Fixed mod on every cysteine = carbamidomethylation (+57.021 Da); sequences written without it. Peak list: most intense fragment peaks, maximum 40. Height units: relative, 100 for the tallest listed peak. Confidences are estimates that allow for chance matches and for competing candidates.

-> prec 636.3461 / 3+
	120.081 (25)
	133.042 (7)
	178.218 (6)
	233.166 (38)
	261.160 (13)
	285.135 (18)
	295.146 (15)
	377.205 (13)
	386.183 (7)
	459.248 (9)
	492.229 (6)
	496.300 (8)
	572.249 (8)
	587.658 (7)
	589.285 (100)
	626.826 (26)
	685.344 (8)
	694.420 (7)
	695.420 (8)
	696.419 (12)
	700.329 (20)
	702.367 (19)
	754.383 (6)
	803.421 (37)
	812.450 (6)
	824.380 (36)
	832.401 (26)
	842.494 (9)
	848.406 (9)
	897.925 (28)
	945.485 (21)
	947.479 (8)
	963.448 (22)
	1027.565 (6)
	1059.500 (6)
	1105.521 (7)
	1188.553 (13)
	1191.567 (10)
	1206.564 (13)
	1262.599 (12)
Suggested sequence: FHQLDITDLQSIHALR
Match confidence: 0.90
Modified residues: none | Theoretical neutral mass: 1906.0061 Da | Explained intensity: 16% | Bonds covered: 4 of 15 | Measured neutral mass: 1906.016 Da
Matched peaks: y4 496.300 | y6 696.419 | b2 285.135 | b6 754.383 | y14-17^2 803.421 | F immonium 120.081
Probably co-isolated: LFTFHADICTLPDTEK/3 at m/z 636.65, with b2 261.160 | y3 377.205 | y4 492.229 | y5 589.285 | y6 702.367 | b7 832.401 | b8 945.485 | y8 963.448 | b9 1105.521 | b10 1206.564 | y11 1262.599

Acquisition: Cleavage enzyme: trypsin. Spectra were recorded on Orbitrap Fusion Lumos using HCD fragmentation.